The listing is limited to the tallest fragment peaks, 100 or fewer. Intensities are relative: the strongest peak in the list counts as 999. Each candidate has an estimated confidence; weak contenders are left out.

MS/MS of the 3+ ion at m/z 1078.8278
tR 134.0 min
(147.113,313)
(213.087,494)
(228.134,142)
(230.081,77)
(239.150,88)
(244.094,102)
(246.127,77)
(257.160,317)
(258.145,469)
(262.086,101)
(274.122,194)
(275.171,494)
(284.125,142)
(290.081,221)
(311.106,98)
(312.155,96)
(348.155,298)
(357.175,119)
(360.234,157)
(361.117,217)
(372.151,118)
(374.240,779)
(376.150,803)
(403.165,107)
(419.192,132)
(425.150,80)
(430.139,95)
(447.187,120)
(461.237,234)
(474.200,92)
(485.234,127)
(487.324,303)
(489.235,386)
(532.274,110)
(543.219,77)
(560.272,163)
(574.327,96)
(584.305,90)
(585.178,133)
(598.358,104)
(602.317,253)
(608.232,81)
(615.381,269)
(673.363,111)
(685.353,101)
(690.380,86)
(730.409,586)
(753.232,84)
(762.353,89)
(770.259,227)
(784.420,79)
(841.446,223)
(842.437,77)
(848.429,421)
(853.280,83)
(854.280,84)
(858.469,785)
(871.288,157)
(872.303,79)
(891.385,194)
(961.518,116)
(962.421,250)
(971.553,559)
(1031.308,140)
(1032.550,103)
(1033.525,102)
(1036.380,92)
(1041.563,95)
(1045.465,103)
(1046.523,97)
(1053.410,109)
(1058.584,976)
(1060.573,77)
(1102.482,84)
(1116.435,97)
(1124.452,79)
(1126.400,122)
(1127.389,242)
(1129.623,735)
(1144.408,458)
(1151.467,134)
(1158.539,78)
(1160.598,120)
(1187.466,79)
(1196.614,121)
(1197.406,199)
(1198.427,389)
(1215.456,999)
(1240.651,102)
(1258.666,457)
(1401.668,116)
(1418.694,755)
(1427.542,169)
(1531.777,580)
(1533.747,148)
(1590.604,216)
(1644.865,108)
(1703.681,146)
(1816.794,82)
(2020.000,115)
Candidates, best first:
1. YM(ox)NC(cam)GQTC(cam)IAPDYILC(cam)EASLQDQIVQK (high)
Explained intensity: 74%
Backbone bonds with an ion: 20 of 26
Residues whose order the peaks leave open: Y1-M2, G5-Q6, T7-A10, P11-D12
Peak annotations:
147.113  y1
213.087  int(PD)
228.134  int(VQ)
244.094  int(QD)
246.127  int(C(cam)I-28)
257.160  y2-18
258.145  y2-17
262.086  int(M(ox)N)
274.122  int(C(cam)I)
275.171  y2
284.125  int(APD)
290.081  int(C(cam)E)
311.106  b2
357.175  int(LQD)
361.117  int(C(cam)EA)
372.151  int(QDQ)
374.240  y3
376.150  int(PDY)
403.165  int(LC(cam)E)
425.150  b3
447.187  int(APDY)
474.200  int(LC(cam)EA)
485.234  int(LQDQ)
487.324  y4
489.235  int(PDYI)
585.178  b4
598.358  y5-17
602.317  int(PDYIL)
615.381  y5
730.409  y6
753.232  b6-17
762.353  int(PDYILC(cam))
770.259  b6
841.446  y7-17
854.280  b7-17
858.469  y7
971.553  y8
1041.563  y9-17
1058.584  y9
1126.400  b9-18
1127.389  b9-17
1129.623  y10
1151.467  b10-64
1187.466  a10
1198.427  b10-17
1215.456  b10
1240.651  y11-18
1258.666  y11
1401.668  y12-17
1418.694  y12
1427.542  b12
1531.777  y13
1590.604  b13
1644.865  y14
1703.681  b14
2020.000  y17

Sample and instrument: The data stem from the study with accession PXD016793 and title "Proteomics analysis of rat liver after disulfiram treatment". The sample is from Rattus norvegicus. Liver homogenized in sodium deoxycholate buffer, reduced/alkylated (TCEP, chloroacetamide), trypsin digested, SDB-RPS StageTip cleanup; nanoLC C18 120 min gradient, Q Exactive HF-X DDA top20 HCD positive mode; MaxQuant LFQ. Sample conditions: strain: Sprague-Dawley; material: liver; treatment: disulfiram; dose: 100 mg/kg body weight; medium: standard diet; time: 12 weeks. Proteins were proteolysed with trypsin. Fragmentation method: HCD.